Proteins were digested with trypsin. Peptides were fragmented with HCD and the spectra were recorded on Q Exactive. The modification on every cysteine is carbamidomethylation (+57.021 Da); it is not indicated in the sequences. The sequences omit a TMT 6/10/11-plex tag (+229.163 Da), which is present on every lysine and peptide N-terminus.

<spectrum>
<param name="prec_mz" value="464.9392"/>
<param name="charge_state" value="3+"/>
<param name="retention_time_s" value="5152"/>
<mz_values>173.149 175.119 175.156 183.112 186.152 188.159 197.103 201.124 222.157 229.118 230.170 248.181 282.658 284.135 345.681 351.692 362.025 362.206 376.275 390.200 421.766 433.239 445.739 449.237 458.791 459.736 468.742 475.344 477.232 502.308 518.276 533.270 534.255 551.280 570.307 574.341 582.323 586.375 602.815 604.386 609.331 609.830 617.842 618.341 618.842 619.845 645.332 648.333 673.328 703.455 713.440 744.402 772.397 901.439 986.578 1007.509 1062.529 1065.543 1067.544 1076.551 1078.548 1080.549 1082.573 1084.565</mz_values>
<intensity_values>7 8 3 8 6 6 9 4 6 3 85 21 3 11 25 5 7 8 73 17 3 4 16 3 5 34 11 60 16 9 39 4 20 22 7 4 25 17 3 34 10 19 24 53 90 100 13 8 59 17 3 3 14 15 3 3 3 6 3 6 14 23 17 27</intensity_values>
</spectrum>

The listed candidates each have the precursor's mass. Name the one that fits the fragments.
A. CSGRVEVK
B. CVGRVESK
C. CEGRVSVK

A fits best. Matched ions (b and y): 11 for A, 3 for B and 5 for C.

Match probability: 99%
Peak annotations:
| m/z | ion |
|---|---|
| 230.170 | tag ion |
| 345.681 | b4++ |
| 362.206 | a1 |
| 376.275 | y1 |
| 390.200 | b1 |
| 421.766 | y5-NH3++ |
| 449.237 | a2 |
| 458.791 | y6++ |
| 459.736 | b6++ |
| 475.344 | y2 |
| 477.232 | b2 |
| 502.308 | y7++ |
| 534.255 | b3 |
| 586.375 | y3-H2O |
| 604.386 | y3 |
| 673.328 | b4-NH3 |
| 703.455 | y4 |
| 772.397 | b5-NH3 |
| 901.439 | b6-NH3 |
| 986.578 | y7-NH3 |